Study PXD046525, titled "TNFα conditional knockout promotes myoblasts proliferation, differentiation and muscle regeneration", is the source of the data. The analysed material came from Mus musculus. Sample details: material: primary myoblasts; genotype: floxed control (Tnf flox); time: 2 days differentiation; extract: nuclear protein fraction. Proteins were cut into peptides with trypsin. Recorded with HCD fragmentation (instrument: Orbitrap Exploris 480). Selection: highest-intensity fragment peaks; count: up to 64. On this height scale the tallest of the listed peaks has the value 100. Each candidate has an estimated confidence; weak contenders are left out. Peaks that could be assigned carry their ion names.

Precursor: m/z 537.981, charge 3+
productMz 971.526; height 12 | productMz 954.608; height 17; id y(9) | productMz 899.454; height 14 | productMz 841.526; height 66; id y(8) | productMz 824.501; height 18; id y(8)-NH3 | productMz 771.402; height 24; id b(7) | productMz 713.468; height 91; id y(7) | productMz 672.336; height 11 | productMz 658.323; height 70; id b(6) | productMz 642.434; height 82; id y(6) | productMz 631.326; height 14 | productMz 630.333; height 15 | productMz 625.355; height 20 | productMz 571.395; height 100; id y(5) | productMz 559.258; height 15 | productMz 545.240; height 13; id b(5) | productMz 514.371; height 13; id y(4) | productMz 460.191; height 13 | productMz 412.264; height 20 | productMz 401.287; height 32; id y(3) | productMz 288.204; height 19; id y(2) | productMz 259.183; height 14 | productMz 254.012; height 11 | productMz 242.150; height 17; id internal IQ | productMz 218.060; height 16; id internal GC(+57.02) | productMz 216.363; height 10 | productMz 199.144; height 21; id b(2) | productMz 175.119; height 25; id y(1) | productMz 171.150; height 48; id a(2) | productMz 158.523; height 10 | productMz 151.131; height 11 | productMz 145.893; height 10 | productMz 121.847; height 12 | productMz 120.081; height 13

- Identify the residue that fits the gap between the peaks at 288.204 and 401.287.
  The gap amounts to 113.083; the matching residue is leucine or isoleucine (L/I) at residue mass 113.084.

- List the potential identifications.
  - VVGC(+57.02)ELIQAAGILLR, 99%

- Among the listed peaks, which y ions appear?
  y1, y2, y3, y4, y5, y6, y7, y8 and y9.